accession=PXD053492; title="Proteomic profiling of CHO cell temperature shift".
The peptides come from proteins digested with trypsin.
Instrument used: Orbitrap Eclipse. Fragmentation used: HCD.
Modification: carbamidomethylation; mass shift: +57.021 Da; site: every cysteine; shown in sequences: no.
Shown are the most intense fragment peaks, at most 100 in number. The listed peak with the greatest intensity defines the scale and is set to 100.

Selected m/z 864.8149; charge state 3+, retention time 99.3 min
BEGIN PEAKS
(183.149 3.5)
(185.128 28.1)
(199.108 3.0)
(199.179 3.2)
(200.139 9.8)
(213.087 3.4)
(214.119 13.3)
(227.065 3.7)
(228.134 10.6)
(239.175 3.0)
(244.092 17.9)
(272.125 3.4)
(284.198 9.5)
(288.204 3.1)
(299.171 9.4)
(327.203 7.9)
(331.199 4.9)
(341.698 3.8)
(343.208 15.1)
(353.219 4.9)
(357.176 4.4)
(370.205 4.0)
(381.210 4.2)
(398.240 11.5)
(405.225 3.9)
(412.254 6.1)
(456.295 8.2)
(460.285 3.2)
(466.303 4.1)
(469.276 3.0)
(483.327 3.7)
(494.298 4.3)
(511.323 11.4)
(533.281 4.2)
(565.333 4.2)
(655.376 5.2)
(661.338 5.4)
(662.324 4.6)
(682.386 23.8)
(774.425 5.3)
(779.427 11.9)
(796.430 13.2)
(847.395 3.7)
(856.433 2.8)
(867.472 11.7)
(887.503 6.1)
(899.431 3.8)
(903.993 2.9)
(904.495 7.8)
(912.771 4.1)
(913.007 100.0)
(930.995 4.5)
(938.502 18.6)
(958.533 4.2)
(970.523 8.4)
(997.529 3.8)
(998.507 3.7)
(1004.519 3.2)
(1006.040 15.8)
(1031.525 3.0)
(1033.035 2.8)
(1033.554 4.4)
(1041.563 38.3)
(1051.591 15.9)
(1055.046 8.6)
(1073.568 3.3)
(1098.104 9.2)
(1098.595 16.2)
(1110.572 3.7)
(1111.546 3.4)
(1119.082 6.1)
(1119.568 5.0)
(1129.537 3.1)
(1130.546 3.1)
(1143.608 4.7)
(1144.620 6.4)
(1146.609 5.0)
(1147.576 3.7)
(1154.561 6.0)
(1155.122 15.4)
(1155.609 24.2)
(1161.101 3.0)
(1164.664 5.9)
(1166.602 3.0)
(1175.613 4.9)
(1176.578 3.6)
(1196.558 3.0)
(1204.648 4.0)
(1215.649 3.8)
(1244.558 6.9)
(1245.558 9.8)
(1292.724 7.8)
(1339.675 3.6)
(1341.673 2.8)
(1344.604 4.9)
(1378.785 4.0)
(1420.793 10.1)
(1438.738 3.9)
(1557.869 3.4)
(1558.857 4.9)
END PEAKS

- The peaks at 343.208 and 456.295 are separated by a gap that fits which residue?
  Delta = 113.087; match: leucine or isoleucine (L/I) (residue mass 113.084).

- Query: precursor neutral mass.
  That works out to 2591.423 Da: (m/z − 1.00728) × 3.

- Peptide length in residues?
  Number of residues: 25.

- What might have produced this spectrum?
  ALVNLAADPGLHQQLLAANPELPAR
Certainty: very strong

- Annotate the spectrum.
  y17^2 913.01 | y20^2 1041.56 | b2 185.13 | b12-NH3 1155.61 | y6 682.39 | y9 938.50 | y10 1051.59 | y19^2 1006.04 | y22^2 1155.12 | y3 343.21 | internal VN 214.12 | y7 796.43 | y14^2 779.43 | y8 867.47 | b4 398.24 | b5 511.32 | internal NL 228.13 | y13 1420.79 | internal NL-CO 200.14 | b3 284.20 | internal NLA 299.17 | y21^2 1098.10 | y18^2 970.52 | y4 456.30 | internal LVN 327.20 | b10-H2O 904.50 | y12 1292.72 | y11 1164.66 | internal PGLHQQ 661.34 | y22-NH3^2 1146.61 | b5-NH3 494.30 | b4-NH3 381.21 | internal PGLHQ 533.28 | b6-NH3 565.33 | y23^2 1204.65 | internal PGLH 405.23 | y6^2 341.70 | y19-NH3^2 997.53 | a5 483.33 | y14 1557.87 | internal DP 213.09 | y17-H2O^2 903.99 | y20-NH3^2 1033.04
Likely interfering peptide: DQLQTFSEEHPVLLTEAPLNPSK (3+), giving b2 244.09 | y3 331.20 | b3 357.18 | y6 655.38 | y13 1378.79